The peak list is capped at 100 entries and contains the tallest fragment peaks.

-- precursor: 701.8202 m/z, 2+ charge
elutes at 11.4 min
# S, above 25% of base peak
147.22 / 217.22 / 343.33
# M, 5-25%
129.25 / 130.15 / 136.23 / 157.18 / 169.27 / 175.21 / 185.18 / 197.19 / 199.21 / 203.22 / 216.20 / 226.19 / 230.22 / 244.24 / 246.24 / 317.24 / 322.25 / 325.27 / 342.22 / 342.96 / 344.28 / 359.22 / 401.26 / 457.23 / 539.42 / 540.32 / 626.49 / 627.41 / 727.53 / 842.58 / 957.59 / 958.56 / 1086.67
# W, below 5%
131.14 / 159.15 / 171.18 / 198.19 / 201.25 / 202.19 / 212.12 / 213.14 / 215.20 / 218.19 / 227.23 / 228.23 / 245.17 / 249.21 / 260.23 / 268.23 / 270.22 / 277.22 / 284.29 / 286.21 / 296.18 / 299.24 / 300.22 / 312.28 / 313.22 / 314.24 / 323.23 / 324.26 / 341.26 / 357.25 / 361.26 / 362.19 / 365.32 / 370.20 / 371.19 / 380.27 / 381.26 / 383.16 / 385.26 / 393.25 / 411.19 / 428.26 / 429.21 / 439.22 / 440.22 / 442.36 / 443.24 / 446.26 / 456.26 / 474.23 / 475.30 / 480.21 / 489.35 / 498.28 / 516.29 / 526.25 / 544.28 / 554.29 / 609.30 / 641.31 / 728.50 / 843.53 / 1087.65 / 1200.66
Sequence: SDNEDDTSPVPVK
How sure: 0.99
Next best: none close
Theoretical neutral mass: 1401.6260 Da; Mass error: -0.1 ppm
Labelled peaks: 343.33 y_3; 147.22 y_1; 957.59 y_9; 539.42 y_5; 203.22 b_2; 175.21 a_2; 626.49 y_6; 842.58 y_8; 727.53 y_7; 958.56 y_9 iso1; 246.24 y_2; 129.25 y_1-H2O; 317.24 b_3; 1086.67 y_10; 325.27 y_3-H2O; 185.18 b_2-H2O; 540.32 y_5 iso1; 627.41 y_6 iso1; 299.24 b_3-H2O; 843.53 y_8 iso1; 446.26 b_4; 442.36 y_4; 728.50 y_7 iso1; 429.21 b_4-NH3; 1087.65 y_10 iso1; 1200.66 y_11; 544.28 b_5-NH3; 428.26 b_4-H2O

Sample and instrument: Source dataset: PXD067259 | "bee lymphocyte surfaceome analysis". Taxonomy: Apis mellifera. Experimental condition: material: hemocytes; extract: cell-surface tryptic shaving peptides. Proteolysis: trypsin. Instrument: Orbitrap Exploris 240, HCD. Fragments were measured at unit resolution, so match them within 0.5 m/z.